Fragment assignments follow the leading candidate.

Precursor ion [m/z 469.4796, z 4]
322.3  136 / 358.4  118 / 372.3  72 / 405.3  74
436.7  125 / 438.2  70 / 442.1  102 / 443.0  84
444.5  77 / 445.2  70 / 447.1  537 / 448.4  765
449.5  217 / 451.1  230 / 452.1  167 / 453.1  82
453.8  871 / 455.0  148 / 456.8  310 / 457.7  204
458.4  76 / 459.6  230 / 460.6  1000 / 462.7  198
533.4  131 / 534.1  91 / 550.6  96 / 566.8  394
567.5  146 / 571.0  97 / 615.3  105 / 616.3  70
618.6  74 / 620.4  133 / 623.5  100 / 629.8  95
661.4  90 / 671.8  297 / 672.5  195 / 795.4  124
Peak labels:
y5	620.4
y9²⁺	566.8
y10²⁺ +L	623.5
y11²⁺ +P	671.8
y11³⁺	448.4
b3 +M[+15.9949]EK	405.3
b4 +Q	533.4
b7²⁺ +PLY	453.8
Peptide: M[+15.9949]EKQPLYHLVDDNEK, 98%
Calculated monoisotopic mass: 1873.8880 Da; Precursor mass error: +0.7 ppm; Measured neutral mass: 1873.889 Da; Order not fixed by the main ion series: M1-K3, H8-V10, D11-K15

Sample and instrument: The study's record names Bathymodiolus thermophilus and Bathymodiolus azoricus. Conditions of this sample: material: gill tissue. The digest was prepared with trypsin. Fragment masses are of low resolution, good to about 0.5 m/z.